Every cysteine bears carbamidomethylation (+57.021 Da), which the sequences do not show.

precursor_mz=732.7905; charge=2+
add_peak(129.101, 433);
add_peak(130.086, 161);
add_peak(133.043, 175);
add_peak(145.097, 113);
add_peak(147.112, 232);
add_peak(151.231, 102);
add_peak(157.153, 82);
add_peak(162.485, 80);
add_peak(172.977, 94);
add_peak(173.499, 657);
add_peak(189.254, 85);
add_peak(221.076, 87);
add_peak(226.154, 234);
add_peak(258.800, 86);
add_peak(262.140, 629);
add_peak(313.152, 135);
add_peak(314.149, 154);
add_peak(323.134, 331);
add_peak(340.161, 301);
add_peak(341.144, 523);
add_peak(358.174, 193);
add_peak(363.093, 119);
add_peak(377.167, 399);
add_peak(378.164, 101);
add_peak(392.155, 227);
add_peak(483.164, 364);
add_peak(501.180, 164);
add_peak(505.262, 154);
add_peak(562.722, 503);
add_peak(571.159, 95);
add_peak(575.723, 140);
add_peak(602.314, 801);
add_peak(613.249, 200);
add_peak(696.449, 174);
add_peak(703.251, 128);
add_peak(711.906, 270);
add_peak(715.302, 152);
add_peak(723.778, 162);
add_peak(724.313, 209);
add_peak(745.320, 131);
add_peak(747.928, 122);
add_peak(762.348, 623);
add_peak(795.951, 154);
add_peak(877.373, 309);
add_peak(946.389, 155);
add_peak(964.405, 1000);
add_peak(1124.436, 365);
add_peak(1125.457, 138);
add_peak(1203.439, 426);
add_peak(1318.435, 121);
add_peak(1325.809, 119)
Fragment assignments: 147.112 is y1 | 262.140 is y2 | 377.167 is y3 | 505.262 is y4 | 602.314 is y5 | 762.348 is y6 | 877.373 is y7 | 964.405 is y8 | 1124.436 is y9 | 562.722 is y9++ | 613.249 is y10++ | 341.144 is b4 | 501.180 is b5 | 1203.439 is b11 | 129.101 is y1-H2O | 130.086 is y1-NH3 | 745.320 is y6-NH3 | 946.389 is y8-H2O | 323.134 is b4-H2O | 483.164 is b5-H2O | 313.152 is a4 | 723.778 is precursor-H2O++ | 226.154 is PK internal | 133.043 is C(cam) immonium
Peptide: (pyro)-QGATCSDCPKDDK [near certain]
Modifications: cyclisation to pyroglutamate on the N-terminus; Mass error: +0.5 ppm; Share of listed intensity explained: 67%; Protein: Glioma pathogenesis-related protein 1 (Glipr1, Q9CWG1); Position in protein: 177-189; Organism: Mus musculus; Order taken from the database: Q1-A3

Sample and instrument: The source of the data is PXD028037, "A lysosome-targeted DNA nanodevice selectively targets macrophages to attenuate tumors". The sample was sourced from Mus musculus. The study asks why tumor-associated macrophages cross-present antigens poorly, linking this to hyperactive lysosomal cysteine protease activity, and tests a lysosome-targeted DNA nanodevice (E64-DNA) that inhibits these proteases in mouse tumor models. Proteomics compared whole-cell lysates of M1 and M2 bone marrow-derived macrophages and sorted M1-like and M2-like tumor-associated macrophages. The digestion used trypsin. Fragmentation by HCD; spectra measured on Orbitrap Fusion Lumos.